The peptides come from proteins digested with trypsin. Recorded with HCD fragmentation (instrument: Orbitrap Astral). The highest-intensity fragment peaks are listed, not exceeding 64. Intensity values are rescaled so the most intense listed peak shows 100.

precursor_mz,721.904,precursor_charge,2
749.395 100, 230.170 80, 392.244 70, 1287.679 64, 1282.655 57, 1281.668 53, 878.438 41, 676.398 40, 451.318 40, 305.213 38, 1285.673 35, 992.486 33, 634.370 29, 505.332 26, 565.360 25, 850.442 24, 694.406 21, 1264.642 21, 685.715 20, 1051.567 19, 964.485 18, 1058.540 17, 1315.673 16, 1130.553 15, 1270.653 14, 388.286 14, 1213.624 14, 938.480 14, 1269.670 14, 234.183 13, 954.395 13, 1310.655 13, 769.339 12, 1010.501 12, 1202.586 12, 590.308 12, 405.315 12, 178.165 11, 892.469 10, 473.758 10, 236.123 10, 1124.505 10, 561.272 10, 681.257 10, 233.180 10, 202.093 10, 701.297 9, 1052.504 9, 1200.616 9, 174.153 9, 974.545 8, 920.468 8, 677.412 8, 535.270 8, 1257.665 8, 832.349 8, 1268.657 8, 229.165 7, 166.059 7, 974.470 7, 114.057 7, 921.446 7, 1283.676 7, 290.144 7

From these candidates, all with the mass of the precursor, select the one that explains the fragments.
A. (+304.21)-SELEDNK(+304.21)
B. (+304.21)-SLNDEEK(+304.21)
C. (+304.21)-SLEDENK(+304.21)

(C)
In terms of matched b and y ions, the counts are 7 for A, 6 for B and 11 for C.

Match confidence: 0.99
Fragment annotation: 451.318 (y1), 565.360 (y2), 694.406 (y3), 938.480 (y5), 1051.567 (y6), 392.244 (b1), 505.332 (b2), 634.370 (b3), 749.395 (b4), 878.438 (b5), 992.486 (b6), 676.398 (y3-H2O), 920.468 (y5-H2O), 921.446 (y5-NH3), 974.470 (b6-H2O), 850.442 (a5), 964.485 (a6), 305.213 (cleaved tag)